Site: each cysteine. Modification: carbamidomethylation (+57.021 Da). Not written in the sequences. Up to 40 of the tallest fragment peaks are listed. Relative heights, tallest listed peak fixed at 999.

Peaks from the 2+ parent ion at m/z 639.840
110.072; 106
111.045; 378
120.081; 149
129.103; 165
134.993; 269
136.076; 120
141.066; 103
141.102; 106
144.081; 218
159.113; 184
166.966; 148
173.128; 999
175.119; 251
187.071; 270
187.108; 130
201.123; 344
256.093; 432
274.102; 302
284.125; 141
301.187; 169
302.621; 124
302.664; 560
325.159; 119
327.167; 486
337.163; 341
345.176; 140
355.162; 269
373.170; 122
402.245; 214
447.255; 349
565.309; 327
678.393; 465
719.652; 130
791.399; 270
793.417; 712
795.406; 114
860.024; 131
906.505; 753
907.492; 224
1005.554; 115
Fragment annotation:
y7	906.505
y6	793.417
y5	678.393
b3-H2O	256.093
y4	565.309
b3	274.102
b2	187.071
b4-H2O	355.162
y1	175.119
y3	402.245
a4	345.176
b4	373.170
imm Y	136.076
Hits: {"ADSVIDLYLNR": "very strong"}
Modified residues: none; Formula: C56H91N15O19; Share of listed intensity explained: 40%; Cleavages seen: 8 of 10; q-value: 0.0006; Measured neutral mass: 1277.665 Da

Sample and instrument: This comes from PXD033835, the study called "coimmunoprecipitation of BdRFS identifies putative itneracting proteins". The sample originates from Brachypodium distachyon. Co-IP eluates run briefly on 12.5% SDS-PAGE, excised as single band, reduced, alkylated, in-gel trypsin digested; nanoLC on C18 PepMap 25 cm, 30 min gradient; Q Exactive HF-X top-15 DDA with HCD. The sample: material: leaf; health: healthy; extract: co-immunoprecipitation eluate, in-gel trypsin digest. Protease used: trypsin. Frag. method: HCD.